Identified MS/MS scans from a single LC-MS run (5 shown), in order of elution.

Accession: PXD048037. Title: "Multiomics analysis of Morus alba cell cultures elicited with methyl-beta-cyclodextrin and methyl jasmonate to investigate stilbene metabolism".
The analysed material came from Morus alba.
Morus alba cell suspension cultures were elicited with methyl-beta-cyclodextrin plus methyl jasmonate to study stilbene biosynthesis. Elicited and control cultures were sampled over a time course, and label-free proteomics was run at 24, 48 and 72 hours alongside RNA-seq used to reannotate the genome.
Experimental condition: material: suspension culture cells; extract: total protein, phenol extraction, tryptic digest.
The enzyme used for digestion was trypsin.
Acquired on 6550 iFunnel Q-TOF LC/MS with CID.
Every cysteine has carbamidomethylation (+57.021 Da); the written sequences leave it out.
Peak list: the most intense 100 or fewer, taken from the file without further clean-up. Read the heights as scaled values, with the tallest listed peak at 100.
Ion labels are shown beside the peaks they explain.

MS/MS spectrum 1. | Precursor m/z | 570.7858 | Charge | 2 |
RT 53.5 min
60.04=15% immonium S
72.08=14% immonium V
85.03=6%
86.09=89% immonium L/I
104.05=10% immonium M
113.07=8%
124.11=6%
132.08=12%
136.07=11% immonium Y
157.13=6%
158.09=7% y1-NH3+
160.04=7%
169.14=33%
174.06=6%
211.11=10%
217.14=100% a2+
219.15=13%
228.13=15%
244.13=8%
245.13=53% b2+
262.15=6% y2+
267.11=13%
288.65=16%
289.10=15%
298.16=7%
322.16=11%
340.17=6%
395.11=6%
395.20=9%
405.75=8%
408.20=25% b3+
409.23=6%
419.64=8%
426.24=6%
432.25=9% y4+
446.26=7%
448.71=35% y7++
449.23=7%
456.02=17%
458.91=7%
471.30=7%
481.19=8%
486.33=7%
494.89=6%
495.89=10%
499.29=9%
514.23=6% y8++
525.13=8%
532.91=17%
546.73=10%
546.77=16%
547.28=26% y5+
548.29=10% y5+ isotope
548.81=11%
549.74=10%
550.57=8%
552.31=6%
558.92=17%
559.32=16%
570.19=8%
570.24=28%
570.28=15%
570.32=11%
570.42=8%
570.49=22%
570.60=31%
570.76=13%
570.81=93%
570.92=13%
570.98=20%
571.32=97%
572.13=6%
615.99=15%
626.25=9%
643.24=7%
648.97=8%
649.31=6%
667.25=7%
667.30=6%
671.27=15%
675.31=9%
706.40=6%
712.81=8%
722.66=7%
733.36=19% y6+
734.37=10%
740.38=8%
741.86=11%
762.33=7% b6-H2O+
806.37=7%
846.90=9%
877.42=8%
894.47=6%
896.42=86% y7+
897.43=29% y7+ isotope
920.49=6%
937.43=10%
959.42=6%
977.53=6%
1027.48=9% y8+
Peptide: IMYWDAVSR
ID confidence: 0.90
Precursor error: +12.0 ppm
Bonds covered: 6 of 8
Protein match: Protein-lysine N-methyltransferase L484_027123 (L484_027123, W9S0Z4)
Residues the ladder does not order: A6-V7, S8-R9

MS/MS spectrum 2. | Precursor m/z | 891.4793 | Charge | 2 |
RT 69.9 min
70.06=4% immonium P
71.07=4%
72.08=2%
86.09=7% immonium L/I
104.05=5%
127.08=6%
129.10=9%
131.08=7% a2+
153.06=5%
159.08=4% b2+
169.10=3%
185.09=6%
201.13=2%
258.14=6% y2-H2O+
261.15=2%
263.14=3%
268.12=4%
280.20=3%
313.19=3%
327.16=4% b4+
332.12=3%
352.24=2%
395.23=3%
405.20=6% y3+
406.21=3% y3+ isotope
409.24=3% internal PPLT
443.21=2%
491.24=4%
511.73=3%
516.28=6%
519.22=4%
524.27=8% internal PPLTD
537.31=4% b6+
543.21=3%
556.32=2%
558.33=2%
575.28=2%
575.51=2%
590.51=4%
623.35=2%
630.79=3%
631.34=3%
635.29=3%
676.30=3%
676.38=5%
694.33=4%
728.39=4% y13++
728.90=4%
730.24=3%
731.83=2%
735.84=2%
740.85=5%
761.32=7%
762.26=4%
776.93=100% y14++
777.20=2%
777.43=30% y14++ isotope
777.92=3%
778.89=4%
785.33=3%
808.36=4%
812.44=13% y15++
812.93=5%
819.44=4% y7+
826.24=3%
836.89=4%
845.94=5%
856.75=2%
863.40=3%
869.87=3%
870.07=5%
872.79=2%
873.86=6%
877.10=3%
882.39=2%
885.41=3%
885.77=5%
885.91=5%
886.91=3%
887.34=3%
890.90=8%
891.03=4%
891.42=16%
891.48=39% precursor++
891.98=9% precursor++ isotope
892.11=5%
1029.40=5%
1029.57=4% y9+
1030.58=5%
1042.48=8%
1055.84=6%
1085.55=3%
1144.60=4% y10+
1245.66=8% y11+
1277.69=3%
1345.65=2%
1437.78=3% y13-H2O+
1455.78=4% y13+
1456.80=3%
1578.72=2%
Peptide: SAAPPLTDPITLTVEEK
ID confidence: 0.99
Precursor error: -1.0 ppm
Bonds covered: 8 of 16
Protein match: Coatomer subunit delta (L484_018509, W9SBM6)
Residues the ladder does not order: S1-A2, P5-L6, P9-I10, T11-V14, E15-K17

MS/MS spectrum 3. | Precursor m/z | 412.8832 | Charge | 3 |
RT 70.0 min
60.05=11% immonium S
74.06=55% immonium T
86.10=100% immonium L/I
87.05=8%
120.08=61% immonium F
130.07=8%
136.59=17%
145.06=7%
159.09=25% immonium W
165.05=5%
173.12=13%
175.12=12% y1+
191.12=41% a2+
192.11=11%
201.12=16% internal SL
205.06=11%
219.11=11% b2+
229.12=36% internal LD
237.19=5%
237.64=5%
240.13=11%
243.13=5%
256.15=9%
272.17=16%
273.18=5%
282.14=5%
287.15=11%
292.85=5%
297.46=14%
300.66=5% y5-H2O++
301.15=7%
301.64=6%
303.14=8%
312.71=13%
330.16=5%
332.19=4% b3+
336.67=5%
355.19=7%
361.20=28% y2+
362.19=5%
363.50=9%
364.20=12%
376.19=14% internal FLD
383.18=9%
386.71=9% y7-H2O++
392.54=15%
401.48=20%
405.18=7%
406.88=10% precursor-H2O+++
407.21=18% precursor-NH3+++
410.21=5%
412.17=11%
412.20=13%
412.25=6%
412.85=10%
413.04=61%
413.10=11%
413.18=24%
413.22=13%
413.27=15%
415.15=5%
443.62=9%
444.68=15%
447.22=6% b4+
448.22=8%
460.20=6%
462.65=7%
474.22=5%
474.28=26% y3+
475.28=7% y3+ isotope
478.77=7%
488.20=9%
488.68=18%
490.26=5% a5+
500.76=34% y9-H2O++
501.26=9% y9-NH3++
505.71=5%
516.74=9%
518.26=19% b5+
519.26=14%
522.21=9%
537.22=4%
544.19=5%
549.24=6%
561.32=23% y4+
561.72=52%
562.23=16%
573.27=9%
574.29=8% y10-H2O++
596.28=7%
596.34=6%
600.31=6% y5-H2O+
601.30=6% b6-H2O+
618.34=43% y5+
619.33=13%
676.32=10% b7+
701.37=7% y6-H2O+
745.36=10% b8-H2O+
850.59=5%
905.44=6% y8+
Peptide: AFLDATGSLWR
ID confidence: 0.99
Precursor error: -1.7 ppm
Bonds covered: 9 of 10
Protein match: NAD(P)H dehydrogenase (quinone) (L484_002936, W9SHP8)
Residues the ladder does not order: A1-F2

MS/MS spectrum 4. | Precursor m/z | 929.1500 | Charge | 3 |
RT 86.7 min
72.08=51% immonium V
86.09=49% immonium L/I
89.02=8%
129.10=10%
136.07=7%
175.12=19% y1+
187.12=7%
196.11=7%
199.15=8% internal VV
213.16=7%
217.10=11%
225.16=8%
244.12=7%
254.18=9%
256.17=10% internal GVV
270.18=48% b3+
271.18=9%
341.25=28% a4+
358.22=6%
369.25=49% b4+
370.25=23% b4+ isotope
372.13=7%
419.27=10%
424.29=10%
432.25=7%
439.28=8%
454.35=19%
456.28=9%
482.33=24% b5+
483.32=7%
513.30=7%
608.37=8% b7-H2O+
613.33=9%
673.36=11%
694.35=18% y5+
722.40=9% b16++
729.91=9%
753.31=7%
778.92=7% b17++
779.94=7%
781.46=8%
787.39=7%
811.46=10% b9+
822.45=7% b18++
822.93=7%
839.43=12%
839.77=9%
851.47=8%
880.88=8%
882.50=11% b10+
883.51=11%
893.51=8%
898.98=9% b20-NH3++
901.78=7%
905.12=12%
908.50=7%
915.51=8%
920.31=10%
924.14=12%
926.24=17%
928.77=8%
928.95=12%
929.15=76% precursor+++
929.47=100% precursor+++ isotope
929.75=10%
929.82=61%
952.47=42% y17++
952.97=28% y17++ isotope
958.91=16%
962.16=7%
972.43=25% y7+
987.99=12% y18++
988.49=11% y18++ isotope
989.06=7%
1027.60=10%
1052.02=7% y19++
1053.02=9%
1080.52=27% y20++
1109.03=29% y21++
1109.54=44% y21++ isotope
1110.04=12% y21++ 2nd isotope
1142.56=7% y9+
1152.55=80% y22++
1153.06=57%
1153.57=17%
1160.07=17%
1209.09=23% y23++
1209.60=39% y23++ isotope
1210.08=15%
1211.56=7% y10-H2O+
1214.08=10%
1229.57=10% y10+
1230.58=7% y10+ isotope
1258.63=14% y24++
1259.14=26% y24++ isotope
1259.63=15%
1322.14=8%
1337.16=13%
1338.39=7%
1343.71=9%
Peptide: IGVVLSGGQAPGGHNVISGIYDYLQDR
ID confidence: 0.99
Precursor error: +3.1 ppm
Bonds covered: 14 of 26
Protein match: Pyrophosphate--fructose 6-phosphate 1-phosphotransferase subunit beta (PFP-BETA, W9RHD5)
Residues the ladder does not order: I1-V3, P11-V16, G19-I20, Y21-D22, Y23-D26

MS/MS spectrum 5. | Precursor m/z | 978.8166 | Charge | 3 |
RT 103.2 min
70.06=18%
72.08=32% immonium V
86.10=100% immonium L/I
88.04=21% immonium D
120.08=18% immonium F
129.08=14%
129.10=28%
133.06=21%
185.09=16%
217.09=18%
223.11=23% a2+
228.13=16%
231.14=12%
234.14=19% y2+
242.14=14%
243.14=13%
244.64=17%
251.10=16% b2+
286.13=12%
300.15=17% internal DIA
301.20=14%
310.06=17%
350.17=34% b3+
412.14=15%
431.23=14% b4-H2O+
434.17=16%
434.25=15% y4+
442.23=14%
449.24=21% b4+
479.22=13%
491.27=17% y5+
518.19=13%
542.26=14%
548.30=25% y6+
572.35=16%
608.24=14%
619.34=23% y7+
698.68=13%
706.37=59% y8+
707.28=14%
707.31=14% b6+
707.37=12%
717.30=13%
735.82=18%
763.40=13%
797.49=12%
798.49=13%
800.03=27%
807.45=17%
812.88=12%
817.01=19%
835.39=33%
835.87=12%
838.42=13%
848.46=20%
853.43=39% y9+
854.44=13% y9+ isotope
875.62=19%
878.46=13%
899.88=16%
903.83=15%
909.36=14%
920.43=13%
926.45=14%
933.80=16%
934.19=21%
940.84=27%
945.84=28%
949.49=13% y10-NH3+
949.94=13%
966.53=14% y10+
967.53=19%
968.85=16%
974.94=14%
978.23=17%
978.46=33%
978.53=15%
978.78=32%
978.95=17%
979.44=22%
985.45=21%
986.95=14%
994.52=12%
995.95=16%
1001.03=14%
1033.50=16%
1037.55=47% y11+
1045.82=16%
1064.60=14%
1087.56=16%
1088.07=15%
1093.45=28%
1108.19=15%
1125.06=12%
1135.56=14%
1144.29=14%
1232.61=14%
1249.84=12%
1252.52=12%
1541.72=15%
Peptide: SYVVEELTEDSFNGVDIALFSAGGSISK
ID confidence: 0.90
Precursor error: +3.3 ppm
Bonds covered: 13 of 27
Protein match: aspartate-semialdehyde dehydrogenase (L484_005522, W9R0S2)
Residues the ladder does not order: S1-Y2, L7-I17, S25-I26, S27-K28